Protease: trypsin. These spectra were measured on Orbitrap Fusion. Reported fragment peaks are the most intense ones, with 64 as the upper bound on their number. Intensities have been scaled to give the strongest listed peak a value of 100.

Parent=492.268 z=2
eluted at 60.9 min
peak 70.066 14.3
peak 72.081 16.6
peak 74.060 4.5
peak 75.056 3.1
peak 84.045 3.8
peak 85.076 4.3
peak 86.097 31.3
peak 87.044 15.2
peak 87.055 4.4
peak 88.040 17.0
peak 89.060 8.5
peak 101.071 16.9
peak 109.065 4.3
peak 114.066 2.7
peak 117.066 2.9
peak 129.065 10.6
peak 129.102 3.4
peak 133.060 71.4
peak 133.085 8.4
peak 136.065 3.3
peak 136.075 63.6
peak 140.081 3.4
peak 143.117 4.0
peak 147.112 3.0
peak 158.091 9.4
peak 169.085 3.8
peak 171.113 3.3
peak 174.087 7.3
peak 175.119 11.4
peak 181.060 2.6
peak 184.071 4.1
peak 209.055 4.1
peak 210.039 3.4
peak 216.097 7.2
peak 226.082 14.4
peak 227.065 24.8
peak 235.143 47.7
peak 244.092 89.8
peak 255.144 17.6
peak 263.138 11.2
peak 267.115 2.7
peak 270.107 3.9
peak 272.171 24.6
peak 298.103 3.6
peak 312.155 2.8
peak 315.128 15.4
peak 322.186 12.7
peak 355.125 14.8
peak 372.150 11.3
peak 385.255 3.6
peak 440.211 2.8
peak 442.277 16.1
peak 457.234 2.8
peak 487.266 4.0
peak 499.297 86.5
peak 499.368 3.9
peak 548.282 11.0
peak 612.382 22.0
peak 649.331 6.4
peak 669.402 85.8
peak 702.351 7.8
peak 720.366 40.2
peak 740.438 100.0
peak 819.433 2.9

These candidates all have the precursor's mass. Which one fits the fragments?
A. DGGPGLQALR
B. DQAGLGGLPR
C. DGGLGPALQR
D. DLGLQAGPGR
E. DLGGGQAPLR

The answer is B.

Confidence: 99%
Explained peaks: {"immonium P": 70.066, "immonium Q-NH3": 84.045, "immonium L/I": 86.097, "a(1)": 88.040, "immonium Q": 101.071, "internal AG": 129.065, "internal GL-CO": 143.117, "y(1)-NH3": 158.091, "internal GL": 171.113, "y(1)": 175.119, "a(2)": 216.097, "b(2)-H2O": 226.082, "b(2)-NH3": 227.065, "b(2)": 244.092, "y(2)-NH3": 255.144, "y(2)": 272.171, "b(3)-NH3": 298.103, "b(3)": 315.128, "b(4)-NH3": 355.125, "b(4)": 372.150, "y(3)": 385.255, "y(4)": 442.277, "y(5)": 499.297, "y(6)": 612.382, "y(7)": 669.402, "y(8)": 740.438}
Looks chimeric with: YVATPEFR, 2+, precursor 491.75. Ions: b(2) 263.138, y(2) 322.186, y(4) 548.282, y(5) 649.331, y(6) 720.366, y(7) 819.433